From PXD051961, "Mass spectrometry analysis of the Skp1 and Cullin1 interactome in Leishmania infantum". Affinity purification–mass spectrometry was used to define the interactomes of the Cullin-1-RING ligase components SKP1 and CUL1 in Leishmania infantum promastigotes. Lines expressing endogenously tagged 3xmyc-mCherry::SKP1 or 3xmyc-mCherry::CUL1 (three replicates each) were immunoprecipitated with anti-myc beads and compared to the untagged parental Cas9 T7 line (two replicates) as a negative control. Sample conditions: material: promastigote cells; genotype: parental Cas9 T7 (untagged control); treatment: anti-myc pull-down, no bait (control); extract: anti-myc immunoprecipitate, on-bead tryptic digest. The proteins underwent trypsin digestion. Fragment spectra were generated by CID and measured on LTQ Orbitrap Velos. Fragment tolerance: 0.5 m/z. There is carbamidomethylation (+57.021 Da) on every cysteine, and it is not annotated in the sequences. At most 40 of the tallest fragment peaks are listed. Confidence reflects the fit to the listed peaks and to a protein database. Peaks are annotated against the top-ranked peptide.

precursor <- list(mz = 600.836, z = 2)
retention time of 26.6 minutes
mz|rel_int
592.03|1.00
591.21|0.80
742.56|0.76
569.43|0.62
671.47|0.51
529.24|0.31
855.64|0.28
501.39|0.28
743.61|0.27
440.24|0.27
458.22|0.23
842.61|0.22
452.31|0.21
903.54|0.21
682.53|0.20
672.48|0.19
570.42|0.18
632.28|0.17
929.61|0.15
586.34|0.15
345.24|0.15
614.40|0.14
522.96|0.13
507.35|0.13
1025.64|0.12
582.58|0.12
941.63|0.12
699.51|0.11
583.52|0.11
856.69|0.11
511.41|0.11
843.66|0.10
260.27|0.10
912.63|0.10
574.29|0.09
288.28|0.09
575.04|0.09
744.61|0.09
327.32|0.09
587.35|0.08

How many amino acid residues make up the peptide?
Residue count: 11.

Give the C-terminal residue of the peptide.
Lysine, symbol K.

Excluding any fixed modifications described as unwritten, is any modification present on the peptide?
No, none to report.

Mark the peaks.
592.03  precursor-H2O²⁺
569.43  y5
842.61  y7
682.53  y6
570.42  y5 isotope
632.28  b6
929.61  y8
614.40  b6-H2O
522.96  y9²⁺
941.63  b9
843.66  y7 isotope
260.27  y2

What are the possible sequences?
VGDSCIPLVLK
Estimated confidence: 99%

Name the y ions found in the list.
y2, y5, y6, y7, y8 and y9.

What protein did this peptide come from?
Alanine--tRNA ligase (LINF_220021600, A0A6L0XDT5), residues 801 to 811.

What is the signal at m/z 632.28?
Ion b6 is the peak at m/z 632.28: the first 6 residues (VGDSCI), charge 1+.

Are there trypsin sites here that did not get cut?
Missed cleavages: none.